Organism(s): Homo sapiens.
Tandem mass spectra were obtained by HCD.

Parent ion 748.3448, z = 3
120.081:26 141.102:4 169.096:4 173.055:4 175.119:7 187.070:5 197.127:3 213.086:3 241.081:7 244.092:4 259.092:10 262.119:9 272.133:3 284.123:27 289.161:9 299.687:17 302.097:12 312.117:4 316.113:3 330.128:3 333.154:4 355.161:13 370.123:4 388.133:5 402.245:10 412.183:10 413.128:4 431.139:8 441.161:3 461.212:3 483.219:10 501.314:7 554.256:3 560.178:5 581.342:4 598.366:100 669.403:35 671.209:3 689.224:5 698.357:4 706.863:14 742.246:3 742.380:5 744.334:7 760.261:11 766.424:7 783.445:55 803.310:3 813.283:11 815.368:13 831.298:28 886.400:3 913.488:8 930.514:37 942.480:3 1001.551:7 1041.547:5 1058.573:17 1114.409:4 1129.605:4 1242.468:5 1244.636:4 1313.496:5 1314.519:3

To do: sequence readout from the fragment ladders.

The uncharged mass of the precursor at m/z 748.3448 (3+) is 2242.013 Da.

y series (read from the C-terminus; start 19.018, water plus a proton):
y1 175.119: +156.101 = R
y2 289.161: +114.042 = N
y3 402.245: +113.084 = L/I
y4 501.314: +99.069 = V
y5 598.366: +97.052 = P
y6 669.403: +71.037 = A
y7 783.445: +114.042 = N
y8 930.514: +147.069 = F
y9 1001.551: +71.037 = A
y10 1058.573: +57.022 = G
y11 1129.605: +71.032 = A
y12 1244.636: +115.031 = D
From the end of the y ladder to the whole peptide (MH+): 998.38 = an unread stretch

b ions in order from the N-terminus, measured from a proton (1.007):
b2 173.055: +172.048 = a gap (could be D + G, in either order)
b3 302.097: +129.042 = E
b4 431.139: +129.042 = E
b5 560.178: +129.039 = E
b6 689.224: +129.046 = E
b7 760.261: +71.037 = A
b8 831.298: +71.037 = A
b 1114.409: +283.111 = an unread stretch
b 1242.468: +128.059 = a gap (could be Q, or A + G, in either order)

From b 831.298, y 1244.636 and the neutral mass: 168.09 = a gap (could be A + P, in either order)

These singly charged ions give only part of the sequence: {172.048}EEEEAA{168.09}DAGAFNAPVLNR. I and L are not distinguished.

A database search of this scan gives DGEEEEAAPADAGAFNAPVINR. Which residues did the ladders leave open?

DG accounts for the 172.048 gap (calc. 172.048).
PA accounts for the 168.09 gap (calc. 168.090).
Total: 2242.014 Da calculated, 2242.013 Da from the precursor.

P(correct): 99%
Ion assignments: 598.366 -> y(5), 783.445 -> y(7), 930.514 -> y(8), 669.403 -> y(6), 831.298 -> b(8), 284.123 -> PAD internal, 120.081 -> imm F, 299.687 -> y(5)++, 1058.573 -> y(10), 706.863 -> y(14)++, 355.161 -> APAD internal, 302.097 -> b(3), 813.283 -> b(8)-H2O, 760.261 -> b(7), 402.245 -> y(3), 483.219 -> PADAGA internal, 412.183 -> PADAG internal, 259.092 -> EE internal, 289.161 -> y(2), 262.119 -> FN internal, 913.488 -> y(8)-NH3, 431.139 -> b(4), 175.119 -> y(1), 1001.551 -> y(9), 241.081 -> EE-H2O internal, 501.314 -> y(4), 766.424 -> y(7)-NH3, 689.224 -> b(6), 187.070 -> GE internal, 1242.468 -> b(13), 560.178 -> b(5), 388.133 -> EEE internal, 1041.547 -> y(10)-NH3, 742.380 -> y(15)++, 1244.636 -> y(12), 1129.605 -> y(11), 312.117 -> EEA-H2O internal, 173.055 -> b(2), 169.096 -> AP internal, 333.154 -> AFN internal, 141.102 -> AP-CO internal, 1114.409 -> b(11), 698.357 -> y(14)-NH3++, 413.128 -> b(4)-H2O, 581.342 -> y(5)-NH3, 370.123 -> EEE-H2O internal, 244.092 -> DAG internal, 671.209 -> b(6)-H2O, 742.246 -> b(7)-H2O, 197.127 -> PV internal, 330.128 -> EEA internal, 272.133 -> y(2)-NH3, 316.113 -> GEE internal